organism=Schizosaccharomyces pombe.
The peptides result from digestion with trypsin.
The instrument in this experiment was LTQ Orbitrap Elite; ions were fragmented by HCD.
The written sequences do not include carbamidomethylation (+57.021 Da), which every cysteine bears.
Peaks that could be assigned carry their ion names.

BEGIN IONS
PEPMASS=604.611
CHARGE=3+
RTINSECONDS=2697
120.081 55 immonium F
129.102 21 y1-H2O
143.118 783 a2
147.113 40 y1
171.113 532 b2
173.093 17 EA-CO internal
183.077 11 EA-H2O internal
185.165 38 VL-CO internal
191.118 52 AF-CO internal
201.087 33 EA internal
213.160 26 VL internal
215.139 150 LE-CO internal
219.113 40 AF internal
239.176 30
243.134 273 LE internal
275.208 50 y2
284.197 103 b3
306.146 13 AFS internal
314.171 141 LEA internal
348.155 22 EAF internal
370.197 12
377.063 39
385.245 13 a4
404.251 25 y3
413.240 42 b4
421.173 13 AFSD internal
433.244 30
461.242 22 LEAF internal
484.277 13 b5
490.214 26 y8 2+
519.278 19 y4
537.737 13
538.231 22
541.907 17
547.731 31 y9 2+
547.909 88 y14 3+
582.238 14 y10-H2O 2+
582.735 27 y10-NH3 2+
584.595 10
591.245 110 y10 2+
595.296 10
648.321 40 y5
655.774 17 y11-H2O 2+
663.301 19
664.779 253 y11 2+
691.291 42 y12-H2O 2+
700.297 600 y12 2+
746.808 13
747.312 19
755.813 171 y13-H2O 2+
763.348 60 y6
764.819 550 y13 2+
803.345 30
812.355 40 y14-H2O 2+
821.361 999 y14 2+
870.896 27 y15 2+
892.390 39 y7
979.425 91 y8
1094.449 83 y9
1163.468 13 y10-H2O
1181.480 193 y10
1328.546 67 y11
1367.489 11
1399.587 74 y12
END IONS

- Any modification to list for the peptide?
  No, there is none to report.

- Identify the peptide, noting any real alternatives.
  {"AVLEAFSDSEDEDEKK": "confident, 99%"}